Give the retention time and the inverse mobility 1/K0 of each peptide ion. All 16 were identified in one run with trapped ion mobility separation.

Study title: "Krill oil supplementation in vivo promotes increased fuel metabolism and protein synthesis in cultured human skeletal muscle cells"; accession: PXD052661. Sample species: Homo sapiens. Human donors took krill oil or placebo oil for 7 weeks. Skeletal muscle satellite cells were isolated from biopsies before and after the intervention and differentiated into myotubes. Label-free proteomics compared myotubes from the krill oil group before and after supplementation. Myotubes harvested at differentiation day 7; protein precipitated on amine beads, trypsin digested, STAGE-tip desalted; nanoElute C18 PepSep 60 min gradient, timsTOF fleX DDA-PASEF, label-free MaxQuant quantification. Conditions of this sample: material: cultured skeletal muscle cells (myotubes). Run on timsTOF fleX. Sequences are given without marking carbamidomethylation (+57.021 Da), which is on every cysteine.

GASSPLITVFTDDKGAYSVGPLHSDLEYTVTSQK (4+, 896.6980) RT 44.8 min; 1/K0 = 1.011
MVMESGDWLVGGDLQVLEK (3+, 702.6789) RT 50.2 min; 1/K0 = 0.889
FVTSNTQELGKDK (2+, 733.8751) RT 11.3 min; 1/K0 = 0.975
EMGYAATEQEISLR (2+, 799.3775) RT 26.6 min; 1/K0 = 0.971
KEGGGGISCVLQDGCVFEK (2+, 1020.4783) RT 29.4 min; 1/K0 = 1.066
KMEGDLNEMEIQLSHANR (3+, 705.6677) RT 24.8 min; 1/K0 = 0.900
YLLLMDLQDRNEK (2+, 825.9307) RT 32.6 min; 1/K0 = 1.041
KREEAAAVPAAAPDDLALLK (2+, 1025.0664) RT 27.7 min; 1/K0 = 1.117
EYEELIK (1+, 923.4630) RT 18.3 min; 1/K0 = 1.273
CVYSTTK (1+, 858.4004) RT 7.4 min; 1/K0 = 1.228
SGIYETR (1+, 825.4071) RT 8.9 min; 1/K0 = 1.204
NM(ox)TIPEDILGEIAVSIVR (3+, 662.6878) RT 60.4 min; 1/K0 = 0.855
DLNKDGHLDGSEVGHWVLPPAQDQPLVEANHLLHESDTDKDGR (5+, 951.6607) RT 38.4 min; 1/K0 = 1.029
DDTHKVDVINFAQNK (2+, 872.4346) RT 20.5 min; 1/K0 = 0.997
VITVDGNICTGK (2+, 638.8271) RT 19.4 min; 1/K0 = 0.876
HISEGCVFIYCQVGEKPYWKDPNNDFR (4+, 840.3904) RT 31.0 min; 1/K0 = 0.931